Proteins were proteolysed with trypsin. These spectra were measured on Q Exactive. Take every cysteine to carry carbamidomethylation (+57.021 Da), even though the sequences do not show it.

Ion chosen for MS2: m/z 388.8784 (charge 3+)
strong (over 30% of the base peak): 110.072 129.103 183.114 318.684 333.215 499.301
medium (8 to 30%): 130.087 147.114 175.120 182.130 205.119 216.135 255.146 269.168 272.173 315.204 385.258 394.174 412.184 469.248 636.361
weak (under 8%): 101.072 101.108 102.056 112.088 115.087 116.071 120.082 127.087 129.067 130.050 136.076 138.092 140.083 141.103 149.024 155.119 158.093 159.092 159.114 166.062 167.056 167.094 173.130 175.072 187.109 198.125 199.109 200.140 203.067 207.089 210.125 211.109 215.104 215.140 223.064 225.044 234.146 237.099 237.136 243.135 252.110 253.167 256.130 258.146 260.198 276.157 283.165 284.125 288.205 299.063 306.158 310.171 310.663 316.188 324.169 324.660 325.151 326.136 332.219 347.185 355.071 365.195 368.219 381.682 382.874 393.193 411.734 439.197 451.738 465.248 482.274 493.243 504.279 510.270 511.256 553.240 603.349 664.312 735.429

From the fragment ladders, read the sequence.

The neutral mass is 1163.613 Da for the 3+ precursor at m/z 388.8784.

Series: y; read from: C-terminus; start: water plus a proton (19.018):
y1 175.120: +156.102 = R
y2 272.173: +97.053 = P
y3 385.258: +113.085 = L/I
y4 499.301: +114.043 = N
y5 636.361: +137.060 = H
y6 735.429: +99.068 = V
Taking the last y ion from MH+ leaves 429.19 = residues not identified by this step

Putting the steps together: [429.19]VHNLPR. This is not a full sequence. L is written for L/I.

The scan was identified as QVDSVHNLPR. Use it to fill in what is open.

QVDS weighs 429.186, for the gap of 429.19.
Whole peptide: calculated 1163.605 Da, measured 1163.613.

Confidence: confident, 99%
Fragment ions: {"175.12": "y1", "272.17": "y2", "385.26": "y3", "499.30": "y4", "636.36": "y5", "318.68": "y5(2+)", "735.43": "y6", "368.22": "y6(2+)", "411.73": "y7(2+)", "469.25": "y8(2+)", "158.09": "y1-NH3", "255.15": "y2-NH3", "482.27": "y4-NH3", "310.17": "y5-NH3(2+)", "510.27": "y9-NH3(2+)", "210.13": "b2-H2O", "211.11": "b2-NH3", "325.15": "b3-H2O", "326.14": "b3-NH3", "412.18": "b4-H2O", "511.26": "b5-H2O", "324.66": "b6-H2O(2+)", "381.68": "b7-H2O(2+)", "101.07": "a1", "200.14": "a2", "382.87": "precursor-H2O(3+)", "159.11": "internal SV-CO", "175.07": "internal DS-CO", "187.11": "internal SV", "203.07": "internal DS", "215.10": "internal VD", "237.14": "internal VH", "252.11": "internal HN", "306.16": "internal SVH-H2O", "324.17": "internal SVH", "365.20": "internal HNL", "439.20": "internal DSVH", "110.07": "Imm-H", "112.09": "Imm-R-NH3"}